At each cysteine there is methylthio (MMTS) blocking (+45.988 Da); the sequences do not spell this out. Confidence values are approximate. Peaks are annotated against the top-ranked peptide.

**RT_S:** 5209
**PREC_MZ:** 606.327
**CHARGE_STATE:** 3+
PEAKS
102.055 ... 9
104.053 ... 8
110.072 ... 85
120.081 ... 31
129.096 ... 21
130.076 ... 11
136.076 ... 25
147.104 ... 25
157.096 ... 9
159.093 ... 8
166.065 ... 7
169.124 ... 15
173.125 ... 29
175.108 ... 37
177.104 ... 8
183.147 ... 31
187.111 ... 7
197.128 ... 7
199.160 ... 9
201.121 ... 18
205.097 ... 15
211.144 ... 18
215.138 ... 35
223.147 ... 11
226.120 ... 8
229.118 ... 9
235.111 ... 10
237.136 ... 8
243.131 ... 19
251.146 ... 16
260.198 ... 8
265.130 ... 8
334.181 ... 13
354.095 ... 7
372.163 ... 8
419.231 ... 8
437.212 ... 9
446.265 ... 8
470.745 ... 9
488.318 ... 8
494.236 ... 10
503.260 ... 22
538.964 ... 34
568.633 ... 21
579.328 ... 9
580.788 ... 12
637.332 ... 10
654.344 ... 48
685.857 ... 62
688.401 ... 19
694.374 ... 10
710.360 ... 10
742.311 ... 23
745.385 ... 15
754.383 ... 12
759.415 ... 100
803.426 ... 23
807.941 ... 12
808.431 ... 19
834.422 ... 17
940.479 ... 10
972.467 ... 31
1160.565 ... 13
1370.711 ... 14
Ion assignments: 110.072 -> imm. H, 685.857 -> y12++, 215.138 -> b4-H2O++, 183.147 -> a2, 136.076 -> imm. Y, 803.426 -> y7, 503.260 -> y13+++, 568.633 -> y15+++, 688.401 -> y6, 211.144 -> b2, 745.385 -> y13-H2O++, 1370.711 -> y12, 1160.565 -> y10, 754.383 -> y13++, 580.788 -> y10++, 637.332 -> y11++, 940.479 -> y8, 102.055 -> imm. E, 470.745 -> y8++, 488.318 -> y4
Peptide: IPVHPIGYHDAESLLR
P(correct): 99%
Molecular formula: C83H129N23O23
Monoisotopic mass: 1815.9632 Da
Share of listed intensity explained: 38%

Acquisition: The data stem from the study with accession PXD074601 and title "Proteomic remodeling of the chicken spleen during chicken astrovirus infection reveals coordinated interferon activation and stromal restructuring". The sample originates from Gallus gallus. The sample: strain: specific-pathogen-free White Leghorn; material: spleen; time: 4 days post-infection. Proteins were cut into peptides with trypsin. Analysis was carried out on Q Exactive.